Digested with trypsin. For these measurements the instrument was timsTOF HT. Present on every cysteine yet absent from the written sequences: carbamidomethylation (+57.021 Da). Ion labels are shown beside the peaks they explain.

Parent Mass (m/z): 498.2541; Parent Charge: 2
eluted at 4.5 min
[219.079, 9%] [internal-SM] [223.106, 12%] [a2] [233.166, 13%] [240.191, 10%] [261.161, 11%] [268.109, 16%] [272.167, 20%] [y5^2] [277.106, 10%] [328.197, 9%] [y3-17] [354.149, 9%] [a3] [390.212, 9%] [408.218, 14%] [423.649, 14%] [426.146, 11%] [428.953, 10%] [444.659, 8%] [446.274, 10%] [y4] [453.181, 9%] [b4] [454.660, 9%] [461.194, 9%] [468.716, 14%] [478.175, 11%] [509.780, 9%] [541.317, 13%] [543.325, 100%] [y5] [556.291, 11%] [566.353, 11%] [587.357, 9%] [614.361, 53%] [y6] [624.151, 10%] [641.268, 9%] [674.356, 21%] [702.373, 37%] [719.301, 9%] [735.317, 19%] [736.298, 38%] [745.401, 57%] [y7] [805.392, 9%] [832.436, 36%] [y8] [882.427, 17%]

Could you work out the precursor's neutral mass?
994.494 Da, the result of (m/z minus 1.00728) times 2.

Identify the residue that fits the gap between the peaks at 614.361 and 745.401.
A residue mass of 131.040, that of methionine (M), matches the observed gap of 131.040.

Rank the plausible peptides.
YSMAPTAVR
Estimated probability: 99%

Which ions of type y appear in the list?
y4, y5, y6, y7 and y8.